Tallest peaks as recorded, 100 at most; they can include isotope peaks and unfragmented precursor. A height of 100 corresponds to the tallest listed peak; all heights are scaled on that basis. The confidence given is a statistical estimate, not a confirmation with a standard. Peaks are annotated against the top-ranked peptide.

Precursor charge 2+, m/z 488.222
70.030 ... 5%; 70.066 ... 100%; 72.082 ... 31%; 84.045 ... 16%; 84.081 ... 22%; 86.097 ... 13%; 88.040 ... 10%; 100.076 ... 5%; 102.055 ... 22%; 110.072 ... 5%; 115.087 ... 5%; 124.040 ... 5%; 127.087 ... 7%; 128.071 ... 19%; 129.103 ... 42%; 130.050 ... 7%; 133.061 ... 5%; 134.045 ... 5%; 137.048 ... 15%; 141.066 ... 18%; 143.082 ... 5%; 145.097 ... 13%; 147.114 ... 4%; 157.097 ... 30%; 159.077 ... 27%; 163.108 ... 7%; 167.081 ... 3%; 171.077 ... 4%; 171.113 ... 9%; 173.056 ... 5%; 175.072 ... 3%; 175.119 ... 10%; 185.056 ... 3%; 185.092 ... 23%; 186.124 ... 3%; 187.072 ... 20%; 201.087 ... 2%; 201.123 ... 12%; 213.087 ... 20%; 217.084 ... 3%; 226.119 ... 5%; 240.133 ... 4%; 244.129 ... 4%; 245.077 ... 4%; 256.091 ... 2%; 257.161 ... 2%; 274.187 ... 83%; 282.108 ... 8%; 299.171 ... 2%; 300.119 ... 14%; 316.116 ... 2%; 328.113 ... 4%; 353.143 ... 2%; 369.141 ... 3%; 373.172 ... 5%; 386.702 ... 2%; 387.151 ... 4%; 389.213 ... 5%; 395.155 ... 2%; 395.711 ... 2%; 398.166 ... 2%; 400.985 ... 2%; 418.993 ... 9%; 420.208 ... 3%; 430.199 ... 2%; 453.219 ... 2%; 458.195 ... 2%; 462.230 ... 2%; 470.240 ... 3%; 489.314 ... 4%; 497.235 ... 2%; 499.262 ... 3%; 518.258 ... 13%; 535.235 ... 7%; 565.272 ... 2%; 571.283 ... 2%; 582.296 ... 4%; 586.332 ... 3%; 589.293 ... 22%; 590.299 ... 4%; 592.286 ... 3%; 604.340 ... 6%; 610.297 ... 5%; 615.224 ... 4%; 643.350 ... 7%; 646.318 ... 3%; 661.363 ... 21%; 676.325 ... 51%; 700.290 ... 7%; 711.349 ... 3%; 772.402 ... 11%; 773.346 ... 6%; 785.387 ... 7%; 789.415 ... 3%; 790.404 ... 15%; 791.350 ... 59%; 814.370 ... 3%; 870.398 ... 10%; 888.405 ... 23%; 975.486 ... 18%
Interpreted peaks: 175.12 (y(1) +R), 274.19 (y(2) +V), 389.21 (y(3) +D), 518.26 (y(4) +E), 589.29 (y(5) +A), 676.33 (y(6) +S), 791.35 (y(7) +D), 888.41 (y(8) +P), 185.09 (b(2) +SP), 300.12 (b(3) +D), 387.15 (b(4) +S), 257.16 (y(2)-NH3), 571.28 (y(5)-H2O), 773.35 (y(7)-H2O), 870.40 (y(8)-H2O), 167.08 (b(2)-H2O), 282.11 (b(3)-H2O), 369.14 (b(4)-H2O), 157.10 (a(2)), 141.07 (int. SA-H2O), 159.08 (int. SA), 201.09 (int. AE), 213.09 (int. PD), 217.08 (int. ED-CO), 245.08 (int. ED), 316.12 (int. AED), 615.22 (int. PDSAED), 70.07 (Imm-P), 72.08 (Imm-V), 84.05 (Imm-E-H2O), 88.04 (Imm-D), 102.06 (Imm-E), 590.30 (y(5) iso1)
Best candidate: SPDSAEDVR, 0.99
Mods: none | Chemical formula: C38H62N12O18 | Bonds covered: 8 of 8 | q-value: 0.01

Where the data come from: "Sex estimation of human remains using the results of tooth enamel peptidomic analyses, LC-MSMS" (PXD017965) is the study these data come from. This sample is of Homo sapiens origin. No digest: the peptides were measured without adding a protease. Recorded on Q Exactive.